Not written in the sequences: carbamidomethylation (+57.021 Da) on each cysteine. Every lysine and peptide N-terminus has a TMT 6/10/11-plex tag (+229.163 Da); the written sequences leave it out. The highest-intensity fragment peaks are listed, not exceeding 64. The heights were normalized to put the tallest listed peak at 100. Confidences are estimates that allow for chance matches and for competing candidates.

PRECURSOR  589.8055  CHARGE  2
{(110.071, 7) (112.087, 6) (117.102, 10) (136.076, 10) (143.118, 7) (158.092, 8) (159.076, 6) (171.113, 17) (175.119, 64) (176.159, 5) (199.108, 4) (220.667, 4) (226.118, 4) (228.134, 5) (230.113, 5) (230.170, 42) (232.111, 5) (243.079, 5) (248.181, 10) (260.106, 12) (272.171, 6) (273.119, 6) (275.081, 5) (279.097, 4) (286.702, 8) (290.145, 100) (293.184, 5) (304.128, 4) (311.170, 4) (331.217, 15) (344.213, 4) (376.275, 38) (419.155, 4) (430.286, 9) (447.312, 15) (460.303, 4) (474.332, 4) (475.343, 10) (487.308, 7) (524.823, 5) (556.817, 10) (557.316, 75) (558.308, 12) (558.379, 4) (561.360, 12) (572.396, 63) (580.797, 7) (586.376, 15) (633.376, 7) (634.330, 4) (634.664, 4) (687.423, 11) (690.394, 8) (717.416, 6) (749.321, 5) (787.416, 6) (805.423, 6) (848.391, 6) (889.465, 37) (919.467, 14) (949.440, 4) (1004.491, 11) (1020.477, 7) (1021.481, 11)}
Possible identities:
* TVGVMGDDR | 99%
PTMs: only the fixed ones
Calculated mass: 1177.5964 Da
Explained intensity: 41%
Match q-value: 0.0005
Source protein: GMP synthase [glutamine-hydrolyzing] (guaA, A0A6M4X9F0)
Residues: 446-454
Organism: Oceanidesulfovibrio marinus
Stretches of unproven order: G6-D7
Peak identities: 175.119 -> y(1), 290.145 -> y(2), 749.321 -> y(7), 848.391 -> y(8), 331.217 -> b(1), 430.286 -> b(2), 487.308 -> b(3), 586.376 -> b(4), 717.416 -> b(5), 889.465 -> b(7), 1004.491 -> b(8), 158.092 -> y(1)-NH3, 273.119 -> y(2)-NH3, 558.379 -> a(4), 580.797 -> parent-H2O^2+, 112.087 -> imm(R-NH3), 230.170 -> cleaved tag

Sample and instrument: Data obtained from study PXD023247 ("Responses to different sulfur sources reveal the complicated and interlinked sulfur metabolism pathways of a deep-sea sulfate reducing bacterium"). Source species: Oceanidesulfovibrio marinus. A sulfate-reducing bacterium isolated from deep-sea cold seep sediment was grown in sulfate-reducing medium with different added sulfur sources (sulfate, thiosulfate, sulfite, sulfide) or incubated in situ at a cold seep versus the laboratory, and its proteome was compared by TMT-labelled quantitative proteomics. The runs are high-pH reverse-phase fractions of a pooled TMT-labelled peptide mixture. Sample details: run type: fraction series; strain: CS1; material: cells. Peptides were generated by digestion with trypsin. Instrument: Q Exactive Plus (fragmentation by HCD).